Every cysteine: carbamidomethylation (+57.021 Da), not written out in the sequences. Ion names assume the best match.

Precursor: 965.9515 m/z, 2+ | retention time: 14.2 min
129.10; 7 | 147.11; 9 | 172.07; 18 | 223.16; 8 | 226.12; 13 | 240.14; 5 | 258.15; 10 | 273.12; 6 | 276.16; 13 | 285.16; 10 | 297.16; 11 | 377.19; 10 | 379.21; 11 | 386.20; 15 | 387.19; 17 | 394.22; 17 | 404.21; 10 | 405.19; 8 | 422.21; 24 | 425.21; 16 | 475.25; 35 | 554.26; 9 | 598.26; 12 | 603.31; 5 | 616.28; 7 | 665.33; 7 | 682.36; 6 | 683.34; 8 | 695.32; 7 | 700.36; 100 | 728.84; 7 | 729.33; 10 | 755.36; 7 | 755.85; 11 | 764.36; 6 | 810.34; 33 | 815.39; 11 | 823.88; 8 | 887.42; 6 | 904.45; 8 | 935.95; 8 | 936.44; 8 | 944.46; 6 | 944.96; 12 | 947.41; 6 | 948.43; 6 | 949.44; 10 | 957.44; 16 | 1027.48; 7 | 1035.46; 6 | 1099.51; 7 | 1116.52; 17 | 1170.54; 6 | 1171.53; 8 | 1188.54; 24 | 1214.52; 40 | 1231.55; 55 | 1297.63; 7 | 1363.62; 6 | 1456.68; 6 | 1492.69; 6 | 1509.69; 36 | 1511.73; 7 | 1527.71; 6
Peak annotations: y1 = 147.11; y2 = 276.16; y3 = 404.21; y4 = 475.25; y5 = 603.31; y6 = 700.36; y7 = 815.39; y9 = 1027.48; y11 = 1297.63; y13 = 1509.69; y13^2+ = 755.36; y14^2+ = 823.88; b1 = 172.07; b2 = 285.16; b3 = 422.21; b7 = 904.45; b9 = 1116.52; b10 = 1231.55; b10^2+ = 616.28; b12 = 1456.68; b12^2+ = 728.84; b13 = 1527.71; b13^2+ = 764.36; y1-18 = 129.10; y2-18 = 258.15; y3-18 = 386.20; y3-17 = 387.19; y6-18 = 682.36; y6-17 = 683.34; y13-17 = 1492.69; b3-17 = 405.19; b7-17 = 887.42; b9-17 = 1099.51; b10-17 = 1214.52; b13-17^2+ = 755.85; a3 = 394.22; precursor-17^2+ = 957.44; internal-PQ = 226.12; internal-PQA = 297.16; internal-PQAQ = 425.21; internal-PQAQE = 554.26; internal-PDRNPD = 695.32; b12^2+ M+1 = 729.33
Rank 1: [Carbamyl]-QLHPDRNPDDPQAQEK, near certain, 99%
Calculated mass: 1929.8929 Da | Error: -2.3 ppm | Intensity explained: 76% | Backbone bonds with an ion: 12 of 15 | Protein: DnaJ homolog subfamily B member 11 (DNAJB11, Q9UBS4) | Position in protein: 51-66

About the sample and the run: Sample: Homo sapiens. Experimental condition: clinical group: histologically normal; time: adult; material: monocytes; extract: basic reversed-phase peptide fractionation; method: basic reversed-phase fractionation, LTQ Orbitrap Elite; fraction: 06. Precursors were fragmented using HCD.